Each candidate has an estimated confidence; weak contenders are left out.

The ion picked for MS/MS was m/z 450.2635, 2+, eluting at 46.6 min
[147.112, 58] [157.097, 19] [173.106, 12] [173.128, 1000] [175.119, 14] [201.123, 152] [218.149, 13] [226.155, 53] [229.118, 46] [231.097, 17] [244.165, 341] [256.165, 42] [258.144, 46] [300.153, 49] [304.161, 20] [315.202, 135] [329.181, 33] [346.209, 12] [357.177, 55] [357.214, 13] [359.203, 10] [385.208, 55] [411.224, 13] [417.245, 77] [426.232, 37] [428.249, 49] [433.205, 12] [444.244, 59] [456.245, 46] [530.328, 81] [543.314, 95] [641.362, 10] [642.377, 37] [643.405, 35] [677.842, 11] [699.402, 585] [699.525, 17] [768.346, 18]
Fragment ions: y1 = 147.112 | VG internal = 157.097 | a2 = 173.128 | b2 = 201.123 | y2-H2O = 226.155 | VE internal = 229.118 | y2 = 244.165 | VGV internal = 256.165 | b3 = 258.144 | VEA internal = 300.153 | y3 = 315.202 | b4 = 357.214 | GVVE internal = 385.208 | y4-H2O = 426.232 | y4 = 444.244 | y5 = 543.314 | y6 = 642.377 | y7 = 699.402
Match: TVGVVEAPK [very strong, 99%]
PTMs: none; Theoretical neutral mass: 898.5124 Da; Bond coverage: 7 of 8; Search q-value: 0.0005; Organism: Rattus norvegicus; Observed mass: 898.512 Da; Order not fixed by the main ion series: T1-V2

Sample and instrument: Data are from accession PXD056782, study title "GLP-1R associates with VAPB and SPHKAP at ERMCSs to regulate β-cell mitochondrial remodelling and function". The specimen is from Rattus norvegicus. Digestion was done with trypsin. Instrument used: Q Exactive. Fragmentation used: HCD.